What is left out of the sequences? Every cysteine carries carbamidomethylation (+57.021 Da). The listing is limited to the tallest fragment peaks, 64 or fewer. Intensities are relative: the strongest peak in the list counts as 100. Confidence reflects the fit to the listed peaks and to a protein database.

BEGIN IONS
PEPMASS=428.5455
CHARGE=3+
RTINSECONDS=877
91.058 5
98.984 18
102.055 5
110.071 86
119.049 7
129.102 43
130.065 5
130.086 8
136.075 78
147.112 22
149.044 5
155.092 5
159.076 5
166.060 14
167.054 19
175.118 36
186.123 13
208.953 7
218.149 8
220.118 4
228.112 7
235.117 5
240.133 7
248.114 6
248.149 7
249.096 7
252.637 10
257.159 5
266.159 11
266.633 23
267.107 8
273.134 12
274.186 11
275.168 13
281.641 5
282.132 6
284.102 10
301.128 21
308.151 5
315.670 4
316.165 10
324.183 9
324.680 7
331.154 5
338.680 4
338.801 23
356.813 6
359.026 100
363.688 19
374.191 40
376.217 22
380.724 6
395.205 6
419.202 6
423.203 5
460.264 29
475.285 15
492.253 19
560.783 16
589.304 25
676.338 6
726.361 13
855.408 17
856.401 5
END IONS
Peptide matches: {"YHKEHEWVR": "99%"}
PTMs: none | Chemical formula: C59H82N18O15 | Error: -4.7 ppm | Share of listed intensity explained: 45% | Bond coverage: 8 of 8 | Protein match: Glycine cleavage system H protein (gcvH, A0A0K2GBJ0) | Protein positions: 8-16 | Protein's organism: Nitrospira moscoviensis | Precursor neutral mass: 1282.615 Da | Stretches of unproven order: none
Matched peaks:
- imm(H), 110.071
- imm(Y), 136.075
- y8+++, 374.191
- y1, 175.118
- y3, 460.264
- y4, 589.304
- b2, 301.128
- y5++, 363.688
- y7++, 492.253
- y6, 855.408
- y8++, 560.783
- y5, 726.361
- a2, 273.134
- y2, 274.186
- HKE internal, 395.205
- y6-H2O++, 419.202
- y2-NH3, 257.159
- imm(E), 102.055

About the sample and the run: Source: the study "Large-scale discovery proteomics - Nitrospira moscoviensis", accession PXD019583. Sample organism: Nitrospira moscoviensis. Enzymatic digestion was performed using trypsin. The peptides were measured on Q Exactive.